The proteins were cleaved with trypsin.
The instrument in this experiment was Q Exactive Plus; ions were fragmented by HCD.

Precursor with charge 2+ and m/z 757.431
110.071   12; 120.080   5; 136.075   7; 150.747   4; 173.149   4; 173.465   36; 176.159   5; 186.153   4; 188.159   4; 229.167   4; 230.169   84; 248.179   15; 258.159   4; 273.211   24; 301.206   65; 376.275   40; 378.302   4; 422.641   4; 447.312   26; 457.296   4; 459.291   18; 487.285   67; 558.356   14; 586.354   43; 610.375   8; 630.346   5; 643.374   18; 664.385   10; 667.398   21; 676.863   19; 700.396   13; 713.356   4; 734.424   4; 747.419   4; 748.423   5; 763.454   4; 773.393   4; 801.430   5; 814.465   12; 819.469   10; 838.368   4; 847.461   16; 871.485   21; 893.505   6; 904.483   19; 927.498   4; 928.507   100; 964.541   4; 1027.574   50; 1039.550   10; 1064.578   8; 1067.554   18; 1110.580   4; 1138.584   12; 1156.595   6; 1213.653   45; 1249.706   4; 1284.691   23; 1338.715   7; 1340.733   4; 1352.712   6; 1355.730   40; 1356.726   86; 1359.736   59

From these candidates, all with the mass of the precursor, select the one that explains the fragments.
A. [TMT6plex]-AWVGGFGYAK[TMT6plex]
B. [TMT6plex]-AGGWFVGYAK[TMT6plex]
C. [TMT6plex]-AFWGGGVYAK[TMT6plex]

Option A. Matched b and y ions stand at 18 for A, 10 for B and 8 for C.

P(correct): 99%
Assigned peaks:
120.08 → imm F
136.08 → imm Y
230.17 → tag ion
273.21 → a1
301.21 → b1
376.28 → y1
447.31 → y2
459.29 → a2
487.29 → b2
558.36 → a3
586.35 → b3
610.38 → y3
643.37 → b4
667.40 → y4
700.40 → b5
748.42 → precursor-H2O++
814.47 → y5
819.47 → a6
847.46 → b6
871.49 → y6
904.48 → b7
928.51 → y7
1027.57 → y8
1039.55 → a8
1067.55 → b8
1138.58 → b9
1213.65 → y9